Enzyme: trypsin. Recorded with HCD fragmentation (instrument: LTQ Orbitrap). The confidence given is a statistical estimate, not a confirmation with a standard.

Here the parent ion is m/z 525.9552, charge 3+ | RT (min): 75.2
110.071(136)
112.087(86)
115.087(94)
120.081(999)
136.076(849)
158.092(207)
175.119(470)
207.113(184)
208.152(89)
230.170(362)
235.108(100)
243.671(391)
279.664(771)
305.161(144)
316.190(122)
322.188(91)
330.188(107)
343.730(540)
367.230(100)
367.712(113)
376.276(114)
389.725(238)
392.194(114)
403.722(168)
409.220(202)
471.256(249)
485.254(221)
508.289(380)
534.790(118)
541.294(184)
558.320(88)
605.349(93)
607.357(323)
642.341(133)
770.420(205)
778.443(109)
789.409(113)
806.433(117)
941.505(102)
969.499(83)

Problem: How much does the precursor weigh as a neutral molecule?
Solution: Neutral mass = 3 × (m/z − 1.00728) = 1574.844 Da.

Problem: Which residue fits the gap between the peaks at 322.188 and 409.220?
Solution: The difference is 87.032, which corresponds to serine (S), residue mass 87.032.

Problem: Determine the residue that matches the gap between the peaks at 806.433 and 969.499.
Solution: Observed difference: 163.066. Matching residue: tyrosine (Y). Residue mass: 163.063.

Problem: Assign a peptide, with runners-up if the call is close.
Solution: [+229.1629]-RGDTFYVVSFR - very strong, 99%

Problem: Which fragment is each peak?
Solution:
- y(1), 175.119
- y(2), 322.188
- y(3), 409.220
- y(4), 508.289
- y(5), 607.357
- y(6), 770.420
- b(3), 558.320
- b(3)++, 279.664
- b(4)++, 330.188
- b(5), 806.433
- b(5)++, 403.722
- b(6), 969.499
- b(6)++, 485.254
- b(7)++, 534.790
- y(1)-NH3, 158.092
- y(2)-NH3, 305.161
- y(3)-NH3, 392.194
- b(3)-NH3, 541.294
- b(4)-NH3, 642.341
- b(5)-NH3, 789.409
- a(5), 778.443
- a(6), 941.505
- internal SF-CO, 207.113
- internal SF, 235.108
- imm(R-NH3), 112.087
- imm(F), 120.081
- imm(Y), 136.076
- cleaved tag, 230.170

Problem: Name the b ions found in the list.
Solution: b3, b4, b5, b6 and b7.

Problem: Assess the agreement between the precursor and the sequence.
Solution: Compared with the calculated m/z (525.9542), the error amounts to +1.9 ppm.

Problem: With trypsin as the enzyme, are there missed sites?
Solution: Uncut after R1; total 1.

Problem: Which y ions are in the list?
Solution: y1, y2, y3, y4, y5 and y6.